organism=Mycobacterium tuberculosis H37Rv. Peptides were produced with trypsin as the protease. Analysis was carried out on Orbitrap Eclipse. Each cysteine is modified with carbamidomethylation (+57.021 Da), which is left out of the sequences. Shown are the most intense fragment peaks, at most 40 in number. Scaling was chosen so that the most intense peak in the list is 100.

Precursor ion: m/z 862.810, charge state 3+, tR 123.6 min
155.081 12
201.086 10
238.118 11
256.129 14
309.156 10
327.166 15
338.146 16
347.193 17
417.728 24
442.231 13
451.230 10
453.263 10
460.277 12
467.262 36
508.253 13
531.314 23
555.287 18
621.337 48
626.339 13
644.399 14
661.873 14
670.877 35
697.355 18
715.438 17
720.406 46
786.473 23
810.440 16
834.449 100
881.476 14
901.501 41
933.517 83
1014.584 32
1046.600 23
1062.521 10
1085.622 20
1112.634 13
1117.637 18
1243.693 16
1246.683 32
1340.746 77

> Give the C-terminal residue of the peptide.
K, that is, lysine.

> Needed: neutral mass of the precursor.
2585.408 Da, which is the difference m/z − 1.00728 multiplied by 3.

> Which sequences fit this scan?
AHELGLVNVLAEPGTALDAAIALAEK
Confidence: firm

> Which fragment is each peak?
155.081 = int. PG; 201.086 = int. AE; 238.118 = int. PGT-H2O; 256.129 = int. PGT; 327.166 = int. PGTA; 338.146 = b3; 347.193 = y3; 417.728 = b8 2+; 451.230 = b4; 460.277 = y4; 467.262 = b9 2+; 508.253 = b5; 531.314 = y5; 621.337 = b6; 644.399 = y6; 661.873 = y14-H2O 2+; 670.877 = y14 2+; 715.438 = y7; 720.406 = b7; 786.473 = y8; 834.449 = b8; 901.501 = y9; 933.517 = b9; 1014.584 = y10; 1046.600 = b10; 1085.622 = y11; 1117.637 = b11; 1243.693 = y13; 1246.683 = b12; 1340.746 = y14

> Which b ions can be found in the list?
b3, b4, b5, b6, b7, b8, b9, b10, b11 and b12.